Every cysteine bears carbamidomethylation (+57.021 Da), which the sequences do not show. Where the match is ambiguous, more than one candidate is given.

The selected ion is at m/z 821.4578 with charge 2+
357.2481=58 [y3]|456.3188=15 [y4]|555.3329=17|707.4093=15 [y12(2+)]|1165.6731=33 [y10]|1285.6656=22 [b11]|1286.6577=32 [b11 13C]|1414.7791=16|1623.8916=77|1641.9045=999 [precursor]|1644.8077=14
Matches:
1. EVFTGHMGK(+86.04)LVPLK: tentative

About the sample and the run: Organism of origin: Mus musculus. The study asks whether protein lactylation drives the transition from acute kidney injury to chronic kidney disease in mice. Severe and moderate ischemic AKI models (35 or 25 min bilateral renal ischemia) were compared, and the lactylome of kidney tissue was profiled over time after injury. The sample: material: kidney. Peptides were generated by digestion with trypsin. Mass spectrometer: timsTOF Pro. Fragments with a clear isotope pattern were recalculated as singly charged ions.